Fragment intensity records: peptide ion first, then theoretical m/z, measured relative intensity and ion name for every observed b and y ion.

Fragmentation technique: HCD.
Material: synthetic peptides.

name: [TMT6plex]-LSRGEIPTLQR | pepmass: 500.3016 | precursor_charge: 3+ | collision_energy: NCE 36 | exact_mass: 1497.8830
MZ | abundance | Ion
---: | ---: | ---:
175.119 | 709 | y1
293.697 | 210 | b3^2
303.178 | 50 | y2
307.685 | 280 | y5^2
322.208 | 40 | b4^2
343.254 | 70 | b1
364.227 | 10 | y6^2
386.729 | 689 | b5^2
416.262 | 90 | y3
430.286 | 70 | b2
443.271 | 310 | b6^2
491.798 | 90 | b7^2
517.309 | 200 | y4
535.309 | 20 | y9^2
542.322 | 579 | b8^2
578.825 | 50 | y10^2
598.864 | 290 | b9^2
614.362 | 999 | y5
662.893 | 250 | b10^2
727.446 | 280 | y6
772.451 | 60 | b5
856.489 | 40 | y7
885.536 | 50 | b6
913.510 | 140 | y8
1083.636 | 60 | b8
1196.720 | 30 | b9

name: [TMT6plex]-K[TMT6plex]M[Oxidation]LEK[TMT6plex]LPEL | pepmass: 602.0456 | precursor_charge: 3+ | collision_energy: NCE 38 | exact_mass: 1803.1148
MZ | abundance | Ion
---: | ---: | ---:
132.102 | 44 | y1
261.145 | 88 | y2
294.218 | 309 | b1^2
358.197 | 999 | y3
367.735 | 132 | b2^2
471.281 | 118 | y4
488.799 | 162 | b4^2
587.428 | 118 | b1
667.428 | 118 | b5^2
723.970 | 103 | b6^2
734.464 | 29 | b2
828.539 | 220 | y5
957.582 | 162 | y6
1070.666 | 147 | y7

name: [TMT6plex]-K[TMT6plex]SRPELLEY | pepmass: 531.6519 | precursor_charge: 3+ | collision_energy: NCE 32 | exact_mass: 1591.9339
MZ | abundance | Ion
---: | ---: | ---:
182.081 | 405 | y1
294.218 | 12 | b1^2
311.124 | 24 | y2
415.784 | 71 | b3^2
528.832 | 511 | b5^2
585.374 | 523 | b6^2
641.916 | 702 | b7^2
706.437 | 999 | b8^2

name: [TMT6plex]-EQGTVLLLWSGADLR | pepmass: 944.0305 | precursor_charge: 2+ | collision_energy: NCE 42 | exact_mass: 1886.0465
MZ | abundance | Ion
---: | ---: | ---:
175.119 | 310 | y1
288.203 | 999 | y2
359.213 | 240 | b1
403.230 | 30 | y3
487.271 | 110 | b2
531.289 | 30 | y5
544.293 | 80 | b3
618.321 | 40 | y6
645.341 | 230 | b4
672.388 | 10 | y12^2
744.409 | 270 | b5
804.400 | 30 | y7
857.493 | 260 | b6
917.484 | 30 | y8
970.577 | 130 | b7
1030.568 | 20 | y9
1083.661 | 40 | b8
1143.652 | 30 | y10
1242.720 | 20 | y11
1400.790 | 20 | y13
1528.848 | 10 | y14

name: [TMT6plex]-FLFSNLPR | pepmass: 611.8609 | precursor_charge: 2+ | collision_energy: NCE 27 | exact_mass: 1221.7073
MZ | abundance | Ion
---: | ---: | ---:
175.119 | 396 | y1
272.172 | 509 | y2
377.239 | 961 | b1
385.256 | 151 | y3
490.323 | 584 | b2
499.299 | 94 | y4
586.331 | 320 | y5
637.391 | 358 | b3
724.423 | 132 | b4
733.399 | 490 | y6
838.466 | 584 | b5
846.483 | 679 | y7
951.550 | 999 | b6

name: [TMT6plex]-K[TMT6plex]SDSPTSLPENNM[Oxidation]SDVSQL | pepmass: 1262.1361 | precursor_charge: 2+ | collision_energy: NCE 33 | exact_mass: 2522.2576
MZ | abundance | Ion
---: | ---: | ---:
260.160 | 50 | y2
347.193 | 60 | y3
446.261 | 10 | y4
587.428 | 240 | b1
648.320 | 20 | y6
674.460 | 60 | b2
686.398 | 40 | b9^2
750.919 | 100 | b10^2
789.487 | 999 | b3
795.355 | 20 | y7
807.941 | 120 | b11^2
864.962 | 200 | b12^2
876.519 | 270 | b4
909.398 | 30 | y8
938.480 | 100 | b13^2
981.996 | 50 | b14^2
1023.441 | 20 | y9
1039.509 | 480 | b15^2
1074.620 | 170 | b6
1089.043 | 180 | b16^2
1132.559 | 110 | b17^2
1161.652 | 380 | b7
1196.589 | 50 | b18^2
1249.536 | 210 | y11
1274.736 | 909 | b8
1362.621 | 20 | y12
1500.831 | 60 | b10
1614.874 | 20 | b11
1728.917 | 20 | b12

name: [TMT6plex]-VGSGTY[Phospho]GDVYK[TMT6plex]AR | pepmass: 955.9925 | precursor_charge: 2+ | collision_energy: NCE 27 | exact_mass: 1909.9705
MZ | abundance | Ion
---: | ---: | ---:
175.119 | 400 | y1
246.156 | 180 | y2
329.239 | 639 | b1
386.260 | 230 | b2
473.292 | 280 | b3
530.314 | 80 | b4
603.414 | 100 | y3
631.361 | 60 | b5
719.850 | 50 | y10^2
763.366 | 70 | y11^2
766.477 | 100 | y4
791.877 | 290 | y12^2
865.546 | 999 | y5
868.937 | 160 | b12^2
874.391 | 70 | b6
1037.594 | 80 | y7
1046.439 | 589 | b8
1145.508 | 70 | b9
1582.746 | 80 | y12